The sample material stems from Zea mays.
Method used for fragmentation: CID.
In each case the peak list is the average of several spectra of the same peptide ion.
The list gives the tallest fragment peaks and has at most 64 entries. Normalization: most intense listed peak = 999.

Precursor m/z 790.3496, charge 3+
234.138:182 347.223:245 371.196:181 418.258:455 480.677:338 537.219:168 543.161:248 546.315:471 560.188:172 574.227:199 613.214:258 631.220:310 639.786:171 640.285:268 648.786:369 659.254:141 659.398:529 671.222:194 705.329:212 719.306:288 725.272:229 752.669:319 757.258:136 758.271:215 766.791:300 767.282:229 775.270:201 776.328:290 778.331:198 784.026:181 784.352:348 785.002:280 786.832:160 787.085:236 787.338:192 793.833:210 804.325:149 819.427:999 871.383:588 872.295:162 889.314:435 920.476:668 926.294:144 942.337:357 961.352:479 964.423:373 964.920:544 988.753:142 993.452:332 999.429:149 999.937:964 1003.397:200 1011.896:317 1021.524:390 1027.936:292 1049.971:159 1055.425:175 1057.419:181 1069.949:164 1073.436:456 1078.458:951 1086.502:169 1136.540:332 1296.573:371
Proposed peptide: EGSDGNAGSNALC(+57.02)DTTC(+57.02)LQALSK
Reliability: secure, 99%
Elemental formula: C92H153N29O40S2
Matched intensity: 44%
Annotated peaks:
  819.43 y7
  920.48 y8
  659.40 y6
  546.32 y5
  1073.44 b12
  418.26 y4
  889.31 b10
  1021.52 y9
  1296.57 y11
  648.79 y11++
  942.34 b11-H2O
  1136.54 y10
  631.22 b7
  640.29 y11-NH3++
  613.21 b7-H2O
  543.16 b6-NH3
  347.22 y3
  705.33 y12++
  775.27 b9
  671.22 b8-NH3
  234.14 y2
  1055.43 b12-H2O
  560.19 b6
  639.79 y11-H2O++
  872.30 b10-NH3
  757.26 b9-H2O